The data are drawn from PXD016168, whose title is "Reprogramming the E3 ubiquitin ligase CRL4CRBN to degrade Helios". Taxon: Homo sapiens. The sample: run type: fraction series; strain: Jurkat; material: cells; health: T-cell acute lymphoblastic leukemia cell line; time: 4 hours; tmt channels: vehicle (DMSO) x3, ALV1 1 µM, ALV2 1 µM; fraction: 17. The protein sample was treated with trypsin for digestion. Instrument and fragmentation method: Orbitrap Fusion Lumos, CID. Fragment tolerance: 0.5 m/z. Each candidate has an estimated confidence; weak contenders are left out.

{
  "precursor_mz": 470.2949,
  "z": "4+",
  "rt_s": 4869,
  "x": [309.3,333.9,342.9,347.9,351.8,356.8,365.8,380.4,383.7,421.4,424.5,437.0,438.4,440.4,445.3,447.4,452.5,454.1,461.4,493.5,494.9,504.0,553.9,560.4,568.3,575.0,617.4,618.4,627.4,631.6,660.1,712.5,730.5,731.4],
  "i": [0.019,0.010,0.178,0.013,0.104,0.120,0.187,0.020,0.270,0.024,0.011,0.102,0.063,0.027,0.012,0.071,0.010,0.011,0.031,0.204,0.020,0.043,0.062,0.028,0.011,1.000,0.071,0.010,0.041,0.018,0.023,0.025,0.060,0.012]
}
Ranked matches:
- K(tmt)SDGIYIINLK(tmt)R (high, 90%)
- (tmt)-KSDGIYIINLK(tmt)R (very low, 5%)
PTMs: a TMT 6/10/11-plex tag on K1 and a TMT 6/10/11-plex tag on K11
Calculated monoisotopic mass: 1877.1504 Da
Matched intensity: 73%
Bonds covered: 5 of 11
Order not fixed by the main ion series: K1-D3, G4-I5, N9-R12
Peak annotations under the best match:
* 380.4 = y4^2+
* 437.0 = y5^2+
* 493.5 = y6^2+
* 575.0 = y7^2+
* 383.7 = y7^3+
* 660.1 = y9^2+
* 730.5 = b5
* 365.8 = b5^2+
* 447.4 = b6^2+
* 504.0 = b7^2+
* 712.5 = b5-H2O
* 356.8 = b5-H2O^2+
* 731.4 = b5 isotope